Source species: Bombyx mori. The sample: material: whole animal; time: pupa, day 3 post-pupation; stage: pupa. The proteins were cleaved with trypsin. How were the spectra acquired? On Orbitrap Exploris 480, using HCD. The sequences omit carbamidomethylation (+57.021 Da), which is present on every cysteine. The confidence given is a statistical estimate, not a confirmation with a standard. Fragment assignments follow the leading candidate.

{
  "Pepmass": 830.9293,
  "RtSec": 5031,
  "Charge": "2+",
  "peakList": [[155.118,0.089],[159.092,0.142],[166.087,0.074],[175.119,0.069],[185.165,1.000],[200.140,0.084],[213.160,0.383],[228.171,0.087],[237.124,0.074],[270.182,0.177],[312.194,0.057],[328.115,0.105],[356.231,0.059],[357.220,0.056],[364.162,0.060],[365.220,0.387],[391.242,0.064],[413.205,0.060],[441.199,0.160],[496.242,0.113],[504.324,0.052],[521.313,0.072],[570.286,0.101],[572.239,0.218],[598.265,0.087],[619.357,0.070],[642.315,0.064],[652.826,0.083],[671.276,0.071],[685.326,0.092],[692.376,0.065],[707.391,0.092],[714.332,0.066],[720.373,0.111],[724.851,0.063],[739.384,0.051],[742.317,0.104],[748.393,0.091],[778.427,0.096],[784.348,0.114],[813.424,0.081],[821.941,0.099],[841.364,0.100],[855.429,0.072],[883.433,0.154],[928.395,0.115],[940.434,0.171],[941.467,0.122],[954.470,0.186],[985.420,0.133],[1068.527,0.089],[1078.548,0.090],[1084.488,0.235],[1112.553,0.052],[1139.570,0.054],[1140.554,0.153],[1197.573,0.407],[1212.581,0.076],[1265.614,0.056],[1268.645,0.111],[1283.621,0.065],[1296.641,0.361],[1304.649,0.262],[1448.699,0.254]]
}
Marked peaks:
166.087: y1 +F
237.124: y2 +A
365.220: y3 +K
521.313: y5 +GV
707.391: y6 +W
778.427: y7 +A
1078.548: y9 +HY
1304.649: y11 +PE
652.826: y11^2
1448.699: y13 +GS
724.851: y13^2
213.160: b2 +VI
270.182: b3 +G
720.373: b7
883.433: b8 +Y
954.470: b9 +A
1140.554: b10 +W
1197.573: b11 +G
1296.641: b12 +V
748.393: b14^2 +KA
739.384: b14-H2O^2
185.165: a2
692.376: a7
1112.553: a10
1268.645: a12
200.140: KA internal
228.171: VK internal
356.231: GVKA internal
364.162: PEH internal
598.265: PEHYA internal
784.348: PEHYAW internal
159.092: imm W
Candidate: VIGSPEHYAWGVKAF (99%)
Modified residues: none
Molecular formula: C80H113N19O20
Precursor error: +1.9 ppm
Share of listed intensity explained: 64%
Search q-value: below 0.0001
Stretches of unproven order: V1-I2, P5-E6